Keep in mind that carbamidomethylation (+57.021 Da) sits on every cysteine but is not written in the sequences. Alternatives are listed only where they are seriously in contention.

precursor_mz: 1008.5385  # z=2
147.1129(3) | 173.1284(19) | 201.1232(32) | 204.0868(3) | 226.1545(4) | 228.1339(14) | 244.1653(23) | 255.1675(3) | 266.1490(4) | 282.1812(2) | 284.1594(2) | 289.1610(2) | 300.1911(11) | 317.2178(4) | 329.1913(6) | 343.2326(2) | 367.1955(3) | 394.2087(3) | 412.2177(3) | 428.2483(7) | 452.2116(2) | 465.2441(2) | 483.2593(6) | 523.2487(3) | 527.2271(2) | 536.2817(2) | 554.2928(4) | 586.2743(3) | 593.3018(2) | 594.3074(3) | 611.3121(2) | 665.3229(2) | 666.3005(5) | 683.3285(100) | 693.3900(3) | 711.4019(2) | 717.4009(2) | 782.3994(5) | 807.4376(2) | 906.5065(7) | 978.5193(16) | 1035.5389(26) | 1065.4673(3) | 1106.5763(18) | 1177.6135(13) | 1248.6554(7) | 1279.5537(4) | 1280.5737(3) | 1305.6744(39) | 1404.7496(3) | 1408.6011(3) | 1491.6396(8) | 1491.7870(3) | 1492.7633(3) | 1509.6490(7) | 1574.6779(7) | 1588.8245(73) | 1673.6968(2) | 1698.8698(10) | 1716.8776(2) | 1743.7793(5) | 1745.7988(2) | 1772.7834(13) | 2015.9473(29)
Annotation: 329.1913 -> y3, 586.2743 -> y5, 683.3285 -> y6, 782.3994 -> y7, 978.5193 -> y9, 1035.5389 -> y10, 1106.5763 -> y11, 1177.6135 -> y12, 1248.6554 -> y13, 1305.6744 -> y14, 1404.7496 -> y15, 1491.7870 -> y16, 1588.8245 -> y17, 1716.8776 -> y18, 201.1232 -> b2, 300.1911 -> b3, 428.2483 -> b4, 711.4019 -> b7, 666.3005 -> y6-17, 1698.8698 -> y18-18, 282.1812 -> b3-18, 693.3900 -> b7-18, 173.1284 -> a2, 228.1339 -> internal VQ, 266.1490 -> internal PSV-18, 284.1594 -> internal PSV, 412.2177 -> internal VQPS, 483.2593 -> internal PSVGAA
Suggested sequence: TVVQPSVGAAAGPVVPPCPGR
Estimated probability: 99%
Modifications: only the fixed ones; Calculated monoisotopic mass: 2015.0622 Da; Mass error: +0.1 ppm; Share of listed intensity explained: 72%; Bond coverage: 15 of 20; Source protein: Alpha-2-HS-glycoprotein (AHSG, P02765); Observed mass: 2015.062 Da

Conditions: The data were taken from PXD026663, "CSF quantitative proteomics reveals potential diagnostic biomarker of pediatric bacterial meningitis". Sample: Homo sapiens. Experimental condition: material: cerebrospinal fluid. The enzyme used for digestion was trypsin. Recorded on Q Exactive. Peaks come from MaxQuant's processed lists, in which most multiply charged fragments are given as 1+.